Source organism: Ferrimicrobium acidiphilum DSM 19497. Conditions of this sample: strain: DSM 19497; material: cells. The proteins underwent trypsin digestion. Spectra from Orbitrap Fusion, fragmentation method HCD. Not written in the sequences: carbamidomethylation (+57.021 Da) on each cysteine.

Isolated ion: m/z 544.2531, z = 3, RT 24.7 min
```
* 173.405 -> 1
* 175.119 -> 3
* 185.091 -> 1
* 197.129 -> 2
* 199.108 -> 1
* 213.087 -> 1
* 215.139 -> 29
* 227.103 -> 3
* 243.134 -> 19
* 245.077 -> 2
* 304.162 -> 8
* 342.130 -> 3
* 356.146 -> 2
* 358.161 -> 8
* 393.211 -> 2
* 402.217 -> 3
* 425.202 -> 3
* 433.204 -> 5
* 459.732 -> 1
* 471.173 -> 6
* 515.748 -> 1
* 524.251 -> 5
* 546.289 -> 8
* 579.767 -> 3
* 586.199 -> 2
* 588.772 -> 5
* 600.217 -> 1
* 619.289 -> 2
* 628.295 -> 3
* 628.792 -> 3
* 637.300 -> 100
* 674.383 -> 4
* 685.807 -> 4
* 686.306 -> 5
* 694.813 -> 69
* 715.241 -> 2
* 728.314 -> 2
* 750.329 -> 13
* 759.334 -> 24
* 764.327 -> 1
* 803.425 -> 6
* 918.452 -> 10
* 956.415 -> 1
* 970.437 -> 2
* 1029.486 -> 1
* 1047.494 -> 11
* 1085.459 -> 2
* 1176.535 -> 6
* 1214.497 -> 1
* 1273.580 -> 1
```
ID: LEDPEEDEKIEER 99%
Formula: C67H107N17O30 | Explained intensity: 96% | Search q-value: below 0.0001 | Protein match: DNA repair protein RecN (recN, A0A0D8FYB3) | Position in protein: 184-196 | Species: Ferrimicrobium acidiphilum | Order not fixed by the main ion series: none
Ion assignments: 175.119 y1 | 304.162 y2 | 433.204 y3 | 546.289 y4 | 674.383 y5 | 803.425 y6 | 402.217 y6^2 | 918.452 y7 | 459.732 y7^2 | 1047.494 y8 | 524.251 y8^2 | 1176.535 y9 | 588.772 y9^2 | 1273.580 y10 | 637.300 y10^2 | 425.202 y10^3 | 694.813 y11^2 | 759.334 y12^2 | 243.134 b2 | 358.161 b3 | 1085.459 b9 | 393.211 y6-18^2 | 1029.486 y8-18 | 579.767 y9-18^2 | 628.295 y10-18^2 | 685.807 y11-18^2 | 686.306 y11-17^2 | 750.329 y12-18^2 | 215.139 a2 | 185.091 int(DP-28) | 199.108 int(PE-28) | 213.087 int(DP) | 227.103 int(PE) | 245.077 int(ED) | 342.130 int(EDP) | 356.146 int(PEE) | 471.173 int(EDPE) | 600.217 int(PEEDE) | 728.314 int(PEEDEK) | 628.792 y10-18^2 isotope